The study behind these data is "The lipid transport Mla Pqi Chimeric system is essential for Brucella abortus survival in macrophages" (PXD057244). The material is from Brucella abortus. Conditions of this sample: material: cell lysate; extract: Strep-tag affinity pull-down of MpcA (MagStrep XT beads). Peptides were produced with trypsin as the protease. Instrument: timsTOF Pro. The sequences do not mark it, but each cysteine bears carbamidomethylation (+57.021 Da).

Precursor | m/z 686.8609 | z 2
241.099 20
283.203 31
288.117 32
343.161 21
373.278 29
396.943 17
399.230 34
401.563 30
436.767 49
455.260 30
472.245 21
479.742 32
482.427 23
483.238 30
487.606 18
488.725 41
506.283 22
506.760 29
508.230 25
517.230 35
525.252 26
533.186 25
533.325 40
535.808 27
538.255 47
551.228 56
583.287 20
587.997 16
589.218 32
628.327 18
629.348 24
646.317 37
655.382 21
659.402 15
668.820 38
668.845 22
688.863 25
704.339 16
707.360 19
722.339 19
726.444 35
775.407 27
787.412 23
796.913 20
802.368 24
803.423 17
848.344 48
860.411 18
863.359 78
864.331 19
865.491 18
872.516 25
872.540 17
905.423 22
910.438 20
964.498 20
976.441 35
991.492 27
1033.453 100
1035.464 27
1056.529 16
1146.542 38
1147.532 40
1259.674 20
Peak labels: 472.245 -> y4, 863.359 -> y7 +DEM[+15.9949], 976.441 -> y8 +L, 488.725 -> y8²⁺, 1033.453 -> y9 +G, 517.230 -> y9²⁺, 1146.542 -> y10 +L, 508.230 -> y9-H2O²⁺
Proposed sequence: LLLGLDEM[+15.9949]EAPR
Confidence: highly likely, 90%
Matched intensity: 20%; Bonds covered: 5 of 11; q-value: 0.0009; Source protein: RrF2 family protein (BruAb2_0662, Q577W2); Organism: Brucella abortus; Neutral mass: 1371.707 Da